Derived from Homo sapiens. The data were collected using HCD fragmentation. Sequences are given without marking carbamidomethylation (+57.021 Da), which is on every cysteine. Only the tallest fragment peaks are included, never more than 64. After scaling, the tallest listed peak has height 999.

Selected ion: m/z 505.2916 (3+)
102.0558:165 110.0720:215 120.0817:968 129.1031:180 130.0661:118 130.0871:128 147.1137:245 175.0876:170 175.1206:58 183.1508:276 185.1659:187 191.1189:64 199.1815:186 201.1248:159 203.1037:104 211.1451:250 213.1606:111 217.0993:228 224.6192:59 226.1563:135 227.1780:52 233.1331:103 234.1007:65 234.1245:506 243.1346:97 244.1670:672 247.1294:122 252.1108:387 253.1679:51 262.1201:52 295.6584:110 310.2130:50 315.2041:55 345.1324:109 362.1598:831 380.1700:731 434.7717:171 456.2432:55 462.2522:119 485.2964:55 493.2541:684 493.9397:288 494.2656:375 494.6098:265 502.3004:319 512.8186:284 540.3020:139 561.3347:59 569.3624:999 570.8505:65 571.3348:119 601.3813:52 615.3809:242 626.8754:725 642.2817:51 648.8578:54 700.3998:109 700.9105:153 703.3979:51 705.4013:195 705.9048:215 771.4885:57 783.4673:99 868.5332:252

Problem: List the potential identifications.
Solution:
1) NFDLRPGVIVRDL (0.99)

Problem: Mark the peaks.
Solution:
y(2)	247.1294
y(4)	502.3004
y(5)	615.3809
y(8)	868.5332
y(8)++	434.7717
y(9)++	512.8186
y(10)++	569.3624
y(11)++	626.8754
y(12)++	700.3998
b(2)	262.1201
a(2)	234.1245
imm. F	120.0817

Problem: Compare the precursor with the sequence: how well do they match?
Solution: Using the theoretical m/z of 505.2877, one obtains an error of +7.7 ppm.

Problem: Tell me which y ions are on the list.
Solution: y2, y4, y5, y8, y9, y10, y11 and y12.